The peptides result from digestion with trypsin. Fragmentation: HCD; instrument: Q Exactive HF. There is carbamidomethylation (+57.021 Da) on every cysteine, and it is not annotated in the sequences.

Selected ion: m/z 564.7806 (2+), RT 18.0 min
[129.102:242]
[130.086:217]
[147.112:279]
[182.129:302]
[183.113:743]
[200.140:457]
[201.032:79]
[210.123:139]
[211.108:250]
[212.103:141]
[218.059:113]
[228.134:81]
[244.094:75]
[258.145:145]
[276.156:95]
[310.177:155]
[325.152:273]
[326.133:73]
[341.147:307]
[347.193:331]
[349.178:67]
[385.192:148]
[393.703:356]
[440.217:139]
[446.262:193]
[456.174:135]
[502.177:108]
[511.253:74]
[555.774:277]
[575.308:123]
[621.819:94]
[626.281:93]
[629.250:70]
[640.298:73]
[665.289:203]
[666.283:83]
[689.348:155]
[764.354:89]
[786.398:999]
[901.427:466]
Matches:
* QVDPNEVAEK 0.99
Mods: none
Formula: C47H77N13O19
Precursor mass error: +0.7 ppm
Explained intensity: 78%
Cleavages seen: 8 of 9
Precursor neutral mass: 1127.547 Da
Annotation: 129.102 -> y1-H2O, 130.086 -> y1-NH3, 147.112 -> y1, 200.140 -> a2, 210.123 -> b2-H2O, 211.108 -> b2-NH3, 212.103 -> PN internal, 228.134 -> b2, 244.094 -> NE internal, 258.145 -> y2-H2O, 276.156 -> y2, 325.152 -> b3-H2O, 326.133 -> b3-NH3, 341.147 -> PNE internal, 347.193 -> y3, 385.192 -> y7-NH3^2+, 393.703 -> y7^2+, 440.217 -> b4, 446.262 -> y4, 456.174 -> DPNE internal, 511.253 -> PNEVA internal, 555.774 -> parent-H2O^2+, 575.308 -> y5, 640.298 -> PNEVAE internal, 665.289 -> b6-H2O, 666.283 -> b6-NH3, 689.348 -> y6, 764.354 -> b7-H2O, 786.398 -> y7, 901.427 -> y8